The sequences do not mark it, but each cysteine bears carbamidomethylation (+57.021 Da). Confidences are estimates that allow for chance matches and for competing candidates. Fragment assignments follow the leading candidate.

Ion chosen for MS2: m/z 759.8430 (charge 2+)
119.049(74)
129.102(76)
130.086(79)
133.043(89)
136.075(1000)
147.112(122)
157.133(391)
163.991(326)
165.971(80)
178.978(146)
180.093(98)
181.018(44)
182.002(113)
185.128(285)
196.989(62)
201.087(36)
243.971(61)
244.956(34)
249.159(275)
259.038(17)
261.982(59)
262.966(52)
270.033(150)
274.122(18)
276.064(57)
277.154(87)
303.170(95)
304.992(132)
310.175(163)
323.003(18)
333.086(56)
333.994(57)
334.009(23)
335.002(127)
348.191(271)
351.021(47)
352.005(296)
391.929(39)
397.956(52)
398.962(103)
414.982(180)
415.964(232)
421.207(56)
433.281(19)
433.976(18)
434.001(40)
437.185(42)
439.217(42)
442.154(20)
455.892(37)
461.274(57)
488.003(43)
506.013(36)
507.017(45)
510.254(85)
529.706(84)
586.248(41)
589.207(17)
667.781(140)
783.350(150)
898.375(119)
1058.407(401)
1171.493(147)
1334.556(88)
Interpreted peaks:
y(1): 147.112
y(2): 310.175
y(3): 439.217
y(4): 510.254
y(7): 783.350
y(8): 898.375
y(9): 1058.407
y(9)^2: 529.706
y(10): 1171.493
y(10)^2: 586.248
y(11): 1334.556
y(11)^2: 667.781
b(2): 185.128
b(3): 348.191
b(4): 461.274
y(1)-H2O: 129.102
y(1)-NH3: 130.086
y(3)-H2O: 421.207
a(2): 157.133
a(4): 433.281
int. EA: 201.087
int. IY-CO: 249.159
int. IC: 274.122
int. CD: 276.064
int. IY: 277.154
int. CDG: 333.086
int. YIC: 437.185
imm C(cam): 133.043
imm Y: 136.075
Likeliest peptide: AIYICDGSEAEYK (0.99)
Monoisotopic mass: 1517.6708 Da | Explained intensity: 60% | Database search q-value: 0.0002 | Species: Brugia malayi | Observed mass: 1517.671 Da

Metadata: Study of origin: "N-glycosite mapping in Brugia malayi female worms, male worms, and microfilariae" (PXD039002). Sample from Brugia malayi. Recorded for this sample: material: whole worms; time: adult female; treatment: PNGase F deglycosylation in 18O water; extract: total tryptic peptides (no enrichment). Digestion protease: trypsin. Note that the data were acquired on Q Exactive with HCD fragmentation.